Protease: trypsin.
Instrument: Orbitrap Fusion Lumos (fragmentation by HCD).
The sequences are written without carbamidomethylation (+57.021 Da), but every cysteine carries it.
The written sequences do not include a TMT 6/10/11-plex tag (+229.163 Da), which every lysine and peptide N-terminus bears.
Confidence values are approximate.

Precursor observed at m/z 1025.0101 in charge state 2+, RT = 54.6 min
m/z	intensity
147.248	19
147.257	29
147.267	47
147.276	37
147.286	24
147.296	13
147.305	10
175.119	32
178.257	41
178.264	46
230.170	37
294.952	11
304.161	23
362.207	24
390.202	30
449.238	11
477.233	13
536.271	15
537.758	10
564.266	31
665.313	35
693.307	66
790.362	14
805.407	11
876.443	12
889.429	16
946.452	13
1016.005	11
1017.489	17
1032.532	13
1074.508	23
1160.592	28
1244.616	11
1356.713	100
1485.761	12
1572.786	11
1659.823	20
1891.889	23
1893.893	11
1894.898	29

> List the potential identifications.
* CSSEPVGAGVAALTSEER | 0.99

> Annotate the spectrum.
  175.119 y1
  230.170 tag ion
  304.161 y2
  362.207 a1
  390.202 b1
  449.238 a2
  477.233 b2
  536.271 a3
  564.266 b3
  665.313 a4
  693.307 b4
  790.362 b5
  805.407 y7
  876.443 y8
  889.429 b6
  946.452 b7
  1016.005 precursor-H2O²⁺
  1017.489 b8
  1032.532 y10
  1074.508 b9
  1160.592 y12
  1244.616 b11
  1356.713 y14
  1485.761 y15
  1572.786 y16
  1659.823 y17

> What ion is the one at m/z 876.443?
You are looking at y8 at m/z 876.443, which corresponds to the last 8 residues (AALTSEER), charge 1+.

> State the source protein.
Peroxisomal carnitine O-octanoyltransferase (H671_1g3423, A0A061IKE6), residues 420 to 437; number of other genes with the same peptide: 1.

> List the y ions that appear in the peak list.
y1, y2, y7, y8, y10, y12, y14, y15, y16 and y17.